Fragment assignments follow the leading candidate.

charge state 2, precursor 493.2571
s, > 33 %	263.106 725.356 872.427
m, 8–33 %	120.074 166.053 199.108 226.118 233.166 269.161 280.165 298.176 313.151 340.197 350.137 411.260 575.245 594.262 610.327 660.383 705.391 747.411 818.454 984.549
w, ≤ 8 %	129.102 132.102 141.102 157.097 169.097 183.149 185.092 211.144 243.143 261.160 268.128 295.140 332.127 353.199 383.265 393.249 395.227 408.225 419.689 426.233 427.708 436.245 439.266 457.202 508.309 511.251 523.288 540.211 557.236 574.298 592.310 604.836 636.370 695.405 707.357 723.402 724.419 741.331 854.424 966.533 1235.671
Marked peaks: 166.053 (y1); 263.106 (y2); 350.137 (y3); 575.245 (y5); 211.144 (b2); 298.176 (b3); 411.260 (b4); 508.309 (b5); 636.370 (b6); 723.402 (b7); 199.108 (y2-CH4SO); 332.127 (y3-H2O); 511.251 (y5-CH4SO); 557.236 (y5-H2O); 280.165 (b3-H2O); 393.249 (b4-H2O); 705.391 (b7-H2O); 183.149 (a2); 383.265 (a4); 695.405 (a7); 157.097 (internal-PS-CO); 185.092 (internal-PS); 226.118 (internal-PQ); 295.140 (internal-PQS-H2O); 313.151 (internal-PQS); 395.227 (internal-PSLP); 426.233 (internal-SLPQ); 523.288 (internal-PSLPQ)
First choice: IPSLPQSPM[Oxidation] [firm, 99%]
Molecular formula: C43H72N10O14S
Calculated mass: 984.4950 Da
Precursor error: +4.7 ppm
Bond coverage: 7 of 8
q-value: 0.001
Protein: Histone-lysine N-methyltransferase 2C (KMT2C, Q8NEZ4)
Protein positions: 4261-4269
Organism: Homo sapiens
Observed mass: 984.500 Da

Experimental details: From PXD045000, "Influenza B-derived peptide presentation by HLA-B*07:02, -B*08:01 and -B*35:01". Derived from Homo sapiens. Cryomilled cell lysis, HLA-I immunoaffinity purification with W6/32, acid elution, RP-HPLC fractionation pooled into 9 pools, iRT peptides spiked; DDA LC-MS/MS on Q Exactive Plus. The sample: strain: C1R.B*07:02; material: B-lymphoblastoid cells; genotype: transfected with HLA-B*07:02; treatment: uninfected; extract: HLA class I peptides immunopurified with W6/32 antibody; fraction: pool 7. No protease step here; the peptides were measured undigested.